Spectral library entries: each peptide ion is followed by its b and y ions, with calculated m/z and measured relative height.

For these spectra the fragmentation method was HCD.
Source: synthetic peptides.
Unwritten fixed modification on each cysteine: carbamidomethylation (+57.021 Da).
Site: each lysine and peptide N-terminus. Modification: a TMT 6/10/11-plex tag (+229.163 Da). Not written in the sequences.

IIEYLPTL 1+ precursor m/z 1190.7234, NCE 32
• (233.1496,10) y2
• (330.2024,80) y3
• (343.2543,290) b1
• (443.2864,10) y4
• (456.3383,200) b2
• (585.3809,739) b3
• (748.4443,999) b4
• (861.5283,589) b5
• (958.5811,10) b6
• (1059.6288,20) b7

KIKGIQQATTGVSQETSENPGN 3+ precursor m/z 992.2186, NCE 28
• (133.0608,20) y1
• (190.0822,40) y2
• (287.1350,999) y3
• (401.1779,190) y4
• (529.3887,20) b3 2+
• (530.2205,10) y5
• (587.4281,10) b1
• (614.4414,20) b5 2+
• (617.2526,20) y6
• (678.4707,30) b6 2+
• (718.3002,20) y7
• (742.5000,40) b7 2+
• (778.0186,70) b8 2+
• (828.5424,70) b9 2+
• (879.0662,70) b10 2+
• (907.5770,70) b11 2+
• (957.1112,250) b12 2+
• (1000.6272,80) b13 2+
• (1064.6565,70) b14 2+
• (1129.1777,160) b15 2+
• (1179.7017,120) b16 2+
• (1223.2177,60) b17 2+
• (1287.7389,170) b18 2+
• (1344.7604,420) b19 2+

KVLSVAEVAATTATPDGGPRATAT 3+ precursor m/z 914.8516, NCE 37
• (294.2177,10) b1 2+
• (343.7519,30) b2 2+
• (400.2939,60) b3 2+
• (443.8099,160) b4 2+
• (471.7356,20) y10 2+
• (493.3441,180) b5 2+
• (528.8627,290) b6 2+
• (587.4281,30) b1
• (593.3840,999) b7 2+
• (616.3413,10) y6
• (642.9182,430) b8 2+
• (678.4368,330) b9 2+
• (686.4965,20) b2
• (713.9553,90) b10 2+
• (730.3842,230) y8
• (764.4792,10) b11 2+
• (799.5806,20) b3
• (845.4112,20) y9
• (886.6126,20) b4
• (942.4639,130) y10
• (985.6810,20) b5
• (1043.5116,40) y11
• (1056.7181,20) b6
• (1114.5487,50) y12
• (1185.7607,50) b7
• (1215.5964,50) y13
• (1284.8291,20) b8
• (1316.6440,40) y14
• (1355.8662,10) b9
• (1387.6812,30) y15
• (1458.7183,20) y16